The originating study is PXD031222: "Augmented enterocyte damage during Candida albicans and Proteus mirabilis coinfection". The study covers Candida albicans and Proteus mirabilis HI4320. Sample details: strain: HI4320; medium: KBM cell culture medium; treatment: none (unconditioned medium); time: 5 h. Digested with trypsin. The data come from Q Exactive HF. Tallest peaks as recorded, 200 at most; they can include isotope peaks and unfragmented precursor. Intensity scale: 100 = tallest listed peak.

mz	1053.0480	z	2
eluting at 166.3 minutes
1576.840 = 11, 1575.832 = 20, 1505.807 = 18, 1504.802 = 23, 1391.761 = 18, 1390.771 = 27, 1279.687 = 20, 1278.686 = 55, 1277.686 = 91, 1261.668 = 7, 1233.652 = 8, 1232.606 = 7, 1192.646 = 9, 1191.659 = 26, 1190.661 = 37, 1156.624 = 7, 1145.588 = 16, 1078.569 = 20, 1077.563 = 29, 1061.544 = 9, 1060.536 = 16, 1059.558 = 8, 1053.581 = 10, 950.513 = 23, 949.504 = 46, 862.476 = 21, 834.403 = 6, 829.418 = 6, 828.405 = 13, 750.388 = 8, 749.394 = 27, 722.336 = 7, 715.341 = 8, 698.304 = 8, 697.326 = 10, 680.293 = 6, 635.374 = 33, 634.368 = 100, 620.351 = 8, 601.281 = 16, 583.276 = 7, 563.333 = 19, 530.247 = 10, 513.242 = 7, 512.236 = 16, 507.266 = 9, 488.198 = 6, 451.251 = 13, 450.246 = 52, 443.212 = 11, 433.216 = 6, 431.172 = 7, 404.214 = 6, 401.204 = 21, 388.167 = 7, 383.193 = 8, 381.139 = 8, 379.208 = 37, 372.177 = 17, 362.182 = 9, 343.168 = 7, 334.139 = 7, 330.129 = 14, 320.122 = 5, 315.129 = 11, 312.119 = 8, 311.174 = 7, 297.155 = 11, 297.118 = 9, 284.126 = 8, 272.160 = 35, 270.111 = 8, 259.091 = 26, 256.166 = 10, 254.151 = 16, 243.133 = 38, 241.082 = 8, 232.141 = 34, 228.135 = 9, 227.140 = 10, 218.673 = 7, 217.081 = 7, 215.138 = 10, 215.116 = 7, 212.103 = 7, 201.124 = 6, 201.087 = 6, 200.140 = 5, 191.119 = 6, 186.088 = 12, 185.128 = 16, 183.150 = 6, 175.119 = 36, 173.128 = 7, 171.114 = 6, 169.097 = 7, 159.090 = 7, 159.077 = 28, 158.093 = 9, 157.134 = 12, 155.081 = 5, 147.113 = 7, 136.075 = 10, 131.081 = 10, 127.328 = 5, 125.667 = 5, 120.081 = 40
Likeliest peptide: SALEEANLSLQSLDALAFGR
How sure: 0.99
Modified residues: none | Molecular formula: C91H149N25O32 | Backbone bonds with an ion: 18 of 19 | Protein match: tRNA threonylcarbamoyladenosine biosynthesis protein TsaB (rpf, B4EVV1) | Protein positions: 46-65 | Protein's organism: Proteus mirabilis | Residues whose order the peaks leave open: S1-A2
Assignments:
m/z 120.08: imm. F
m/z 131.08: a2
m/z 158.09: y1-NH3
m/z 159.08: b2
m/z 173.13: internal LS-CO
m/z 175.12: y1
m/z 186.09: internal AN
m/z 200.14: internal NL-CO
m/z 201.09: internal EA
m/z 201.12: internal LS
m/z 215.12: y2-NH3
m/z 215.14: internal LE-CO
m/z 228.14: internal NL
m/z 232.14: y2
m/z 241.08: internal EE-H2O
m/z 243.13: internal LE
m/z 254.15: b3-H2O
m/z 259.09: internal EE
m/z 272.16: b3
m/z 297.12: internal EAN-H2O
m/z 312.12: internal EEA-H2O
m/z 315.13: internal EAN
m/z 330.13: internal EEA
m/z 362.18: y3-NH3
m/z 372.18: internal LEE
m/z 379.21: y3
m/z 383.19: b4-H2O
m/z 401.20: b4
m/z 433.22: y4-NH3
m/z 443.21: internal ALEE
m/z 450.25: y4
m/z 451.25: y4 isotope
m/z 512.24: b5-H2O
m/z 513.24: b5-H2O isotope
m/z 530.25: b5
m/z 563.33: y5
m/z 583.28: b6-H2O
m/z 601.28: b6
m/z 634.37: y6
m/z 635.37: y6 isotope
m/z 697.33: b7-H2O
m/z 698.30: b7-NH3
m/z 749.39: y7
m/z 828.41: b8
m/z 862.48: y8
m/z 949.50: y9
m/z 950.51: y9 isotope
m/z 1059.56: y10-H2O
m/z 1060.54: y10-NH3
m/z 1061.54: y10-NH3 isotope
m/z 1077.56: y10
m/z 1078.57: y10 isotope
m/z 1190.66: y11
m/z 1191.66: y11 isotope
m/z 1277.69: y12
m/z 1278.69: y12 isotope
m/z 1279.69: y12 2nd isotope
m/z 1390.77: y13
m/z 1504.80: y14
m/z 1505.81: y14 isotope
m/z 1575.83: y15
m/z 1576.84: y15 isotope
Probable co-eluting peptide: ALAAGAAC(+57.02)VMVGSMFAGTEESPGEIELFQGR/3 at m/z 1052.83, with b2 185.13, b3 256.17, y4 507.27, y5 620.35, y10 1145.59